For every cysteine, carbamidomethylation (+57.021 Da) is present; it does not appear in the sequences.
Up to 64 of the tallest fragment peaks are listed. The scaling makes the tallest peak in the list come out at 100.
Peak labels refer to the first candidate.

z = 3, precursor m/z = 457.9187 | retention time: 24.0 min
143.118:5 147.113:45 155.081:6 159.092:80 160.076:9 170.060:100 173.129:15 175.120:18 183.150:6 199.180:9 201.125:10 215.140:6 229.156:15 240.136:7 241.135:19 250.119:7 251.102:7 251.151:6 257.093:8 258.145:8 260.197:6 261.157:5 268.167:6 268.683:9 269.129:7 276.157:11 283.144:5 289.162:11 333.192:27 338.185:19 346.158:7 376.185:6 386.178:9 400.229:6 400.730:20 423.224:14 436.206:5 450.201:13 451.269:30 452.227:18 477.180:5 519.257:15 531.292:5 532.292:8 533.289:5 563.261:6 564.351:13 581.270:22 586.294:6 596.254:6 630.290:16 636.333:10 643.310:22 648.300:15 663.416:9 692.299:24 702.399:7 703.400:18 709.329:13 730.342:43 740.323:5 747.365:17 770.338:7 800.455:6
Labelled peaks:
y1 +R	175.120
y2 +N	289.162
y3 +Y	452.227
y4 +E	581.270
y5 +Q	709.329
b2 +TV	201.125
b3 +H	338.185
b4 +L	451.269
b5 +I	564.351
b6 +V	663.416
y4-H2O	563.261
y5-NH3	692.299
y5-H2O 2+	346.158
b9-H2O 2+	533.289
a2	173.129
Hits:
1. TVHLIVQEYNR [99%]
Chemical formula: C61H98N18O18
Mass error: +2.6 ppm
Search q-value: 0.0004
Residues whose order the peaks leave open: T1-V2

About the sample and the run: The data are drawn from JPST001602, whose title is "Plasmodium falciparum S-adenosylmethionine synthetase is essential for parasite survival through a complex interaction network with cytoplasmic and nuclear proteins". Conditions of this sample: organism: Plasmodium falciparum; strain: NF54; extract: streptavidin pull-down of biotinylated proteins; method: nanoLC-MS/MS Orbitrap Exploris 480 DDA positive mode. The digestion used trypsin. Tandem mass spectra were obtained by HCD.